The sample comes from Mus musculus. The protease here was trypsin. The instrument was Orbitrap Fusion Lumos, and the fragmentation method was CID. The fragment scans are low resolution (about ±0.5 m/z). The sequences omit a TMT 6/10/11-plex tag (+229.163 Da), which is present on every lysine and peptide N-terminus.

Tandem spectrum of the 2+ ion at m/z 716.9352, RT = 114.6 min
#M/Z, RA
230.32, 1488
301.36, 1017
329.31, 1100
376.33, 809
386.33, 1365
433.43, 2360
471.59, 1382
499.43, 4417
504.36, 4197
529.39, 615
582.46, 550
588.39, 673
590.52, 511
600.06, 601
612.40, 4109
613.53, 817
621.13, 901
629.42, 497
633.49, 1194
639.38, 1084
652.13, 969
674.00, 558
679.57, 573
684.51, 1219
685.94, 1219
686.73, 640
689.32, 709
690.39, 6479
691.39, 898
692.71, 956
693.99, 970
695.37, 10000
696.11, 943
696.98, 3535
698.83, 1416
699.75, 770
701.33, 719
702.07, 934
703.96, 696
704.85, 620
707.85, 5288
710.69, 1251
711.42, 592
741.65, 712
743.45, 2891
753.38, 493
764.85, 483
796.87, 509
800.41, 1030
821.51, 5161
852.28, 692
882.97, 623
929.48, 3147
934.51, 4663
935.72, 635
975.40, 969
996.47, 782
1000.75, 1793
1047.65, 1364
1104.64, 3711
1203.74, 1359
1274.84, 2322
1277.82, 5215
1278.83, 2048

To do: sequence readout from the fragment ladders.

Neutral precursor mass: 1431.856 Da, from m/z 716.9352 at charge 2+.

Series: y; read from: C-terminus; start: water plus a proton (19.018):
y1 376.33: +357.31 = K(+229.16)
y2 433.43: +57.10 = G
y3 504.36: +70.93 = A
y4 633.49: +129.13 = E
y5 690.39: +56.90 = G
y6 821.51: +131.12 = M
y7 934.51: +113.00 = L/I
y8 1047.65: +113.14 = L/I
y9 1104.64: +56.99 = G
Last y ion to whole peptide (MH+): 328.22 = V with the terminal +229.16

b ladder, read from the N-terminal end, beginning with a proton (1.007):
b1 329.31: +328.30 = V with the terminal +229.16
b2 386.33: +57.02 = G
b3 499.43: +113.10 = L/I
b4 612.40: +112.97 = L/I
b5 743.45: +131.05 = M
b6 800.41: +56.96 = G
b7 929.48: +129.07 = E
Mass difference, last b ion to MH+ minus H2O: 485.37 = a mass that would fit K(+229.16) + Q

For the matched peptide, VGLLMGEAGK, the calculated mass is 1431.853 Da. The masses do not tell L from I, so that choice is not read from the ladders.

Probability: 99%
Fragment annotation: a1 = 301.36, b1 = 329.31, y1 = 376.33, b2 = 386.33, y2 = 433.43, b3 = 499.43, y3 = 504.36, b4 = 612.40, b4 isotope = 613.53, y4 = 633.49, y5 = 690.39, y5 isotope = 691.39, p-H2O++ = 707.85, b5 = 743.45, b6 = 800.41, y6 = 821.51, b7 = 929.48, y7 = 934.51, y8 = 1047.65, y9 = 1104.64